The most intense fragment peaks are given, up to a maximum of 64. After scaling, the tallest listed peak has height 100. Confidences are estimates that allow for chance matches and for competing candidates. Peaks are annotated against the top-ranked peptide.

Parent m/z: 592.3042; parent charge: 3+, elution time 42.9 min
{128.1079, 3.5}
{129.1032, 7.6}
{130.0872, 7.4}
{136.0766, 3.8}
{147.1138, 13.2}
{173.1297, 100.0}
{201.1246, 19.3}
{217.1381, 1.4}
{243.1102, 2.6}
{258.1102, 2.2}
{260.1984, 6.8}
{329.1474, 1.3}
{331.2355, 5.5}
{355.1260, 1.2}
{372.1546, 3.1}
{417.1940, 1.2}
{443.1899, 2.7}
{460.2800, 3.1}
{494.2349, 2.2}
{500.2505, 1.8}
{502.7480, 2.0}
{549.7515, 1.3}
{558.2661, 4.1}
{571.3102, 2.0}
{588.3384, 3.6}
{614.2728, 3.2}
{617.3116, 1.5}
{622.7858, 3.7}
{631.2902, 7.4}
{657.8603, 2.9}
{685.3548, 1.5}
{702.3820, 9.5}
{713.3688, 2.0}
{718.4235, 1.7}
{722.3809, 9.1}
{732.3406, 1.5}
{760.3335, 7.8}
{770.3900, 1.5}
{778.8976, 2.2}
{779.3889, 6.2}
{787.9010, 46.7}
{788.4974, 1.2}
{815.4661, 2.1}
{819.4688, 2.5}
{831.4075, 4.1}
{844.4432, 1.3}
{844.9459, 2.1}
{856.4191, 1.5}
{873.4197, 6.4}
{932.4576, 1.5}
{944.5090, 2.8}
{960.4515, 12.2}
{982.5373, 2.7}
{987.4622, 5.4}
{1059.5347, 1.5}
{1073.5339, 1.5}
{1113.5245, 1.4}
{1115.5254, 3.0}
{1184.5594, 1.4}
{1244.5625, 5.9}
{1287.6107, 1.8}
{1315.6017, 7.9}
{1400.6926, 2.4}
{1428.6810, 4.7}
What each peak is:
129.10,y1-H2O
130.09,y1-NH3
147.11,y1
173.13,a2
201.12,b2
243.11,internal-NQ
258.11,internal-QE
260.20,y2
329.15,internal-QEA
331.24,y3
372.15,internal-NQE
417.19,internal-MER
443.19,internal-NQEA
460.28,y4
500.25,internal-ERVD
571.31,y5-NH3
588.34,y5
617.31,b5
657.86,y11(2+)
685.35,y6-NH3
702.38,y6
713.37,y12-H2O(2+)
722.38,y12(2+)
778.90,y13-H2O(2+)
779.39,y13-NH3(2+)
787.90,y13(2+)
815.47,y7
831.41,b7
844.44,y14(2+)
844.95,y14(2+) 13C
932.46,a8
944.51,y8
960.45,b8
1059.53,y9
1073.53,b9
Leading candidate: SLMERVDELNQEAIK - confident
PTMs: none
Mass error: -1.3 ppm
Intensity explained: 76%
Bond coverage: 14 of 14
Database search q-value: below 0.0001
Organism: Trichoplusia ni
Observed mass: 1773.891 Da

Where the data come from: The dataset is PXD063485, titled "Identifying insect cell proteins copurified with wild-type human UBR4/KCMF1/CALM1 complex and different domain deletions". Organism of origin: Trichoplusia ni. The digest was prepared with trypsin. Measured on Orbitrap Exploris 480 (HCD).